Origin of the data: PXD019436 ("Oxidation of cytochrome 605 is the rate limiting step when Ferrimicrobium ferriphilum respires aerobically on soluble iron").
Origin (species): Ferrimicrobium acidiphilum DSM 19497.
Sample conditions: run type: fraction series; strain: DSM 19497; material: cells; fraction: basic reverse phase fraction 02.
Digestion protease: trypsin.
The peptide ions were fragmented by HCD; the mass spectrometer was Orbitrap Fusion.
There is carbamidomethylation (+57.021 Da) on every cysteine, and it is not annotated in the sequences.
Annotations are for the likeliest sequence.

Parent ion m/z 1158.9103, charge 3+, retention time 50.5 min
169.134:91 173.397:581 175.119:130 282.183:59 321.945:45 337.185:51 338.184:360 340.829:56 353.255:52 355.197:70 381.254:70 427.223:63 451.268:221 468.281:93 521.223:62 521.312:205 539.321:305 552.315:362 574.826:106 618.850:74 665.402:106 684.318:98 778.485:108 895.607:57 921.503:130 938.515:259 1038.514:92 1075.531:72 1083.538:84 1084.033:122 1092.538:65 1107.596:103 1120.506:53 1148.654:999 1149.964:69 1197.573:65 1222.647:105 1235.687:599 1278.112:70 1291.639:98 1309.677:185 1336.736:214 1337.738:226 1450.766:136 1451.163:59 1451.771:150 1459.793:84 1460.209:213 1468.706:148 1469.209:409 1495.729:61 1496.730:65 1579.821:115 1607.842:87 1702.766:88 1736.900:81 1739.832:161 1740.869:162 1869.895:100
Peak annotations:
175.119	y1
338.184	y2
451.268	y3
552.315	y4
665.402	y5
778.485	y6
938.515	y7
1148.654	y9
574.826	y9^2+
1235.687	y10
1336.736	y11
1450.766	y12
1579.821	y13
1739.832	y14
1083.538	y18^2+
1468.706	y26^2+
282.183	b3
381.254	b4
468.281	b5
539.321	b6
921.503	b10
1107.596	b12
1222.647	b13
1309.677	b14
1460.209	y26-NH3^2+
1495.729	y27-NH3^2+
521.312	b6-H2O
1291.639	b14-H2O
353.255	a4
355.197	int APVS
427.223	int PSLE
1084.033	y18^2+ iso1
1337.738	y11 iso1
1451.771	y12 iso1
1469.209	y26^2+ iso1
Rank 1: LAPVSAPN(deam)GLSVDSPSLECENTSPICLLTLYR (highly likely)
Modified residues: deamidation on N8
Calculated monoisotopic mass: 3473.7058 Da
Matched intensity: 75%
Bond coverage: 21 of 31
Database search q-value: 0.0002
Source protein: Uncharacterized protein (FEAC_28420, A0A0D8FT56)
Location: 339-370
Organism: Ferrimicrobium acidiphilum
Residues the ladder does not order: L1-P3, P7-L10, S11-V12, P15-E18, P24-I25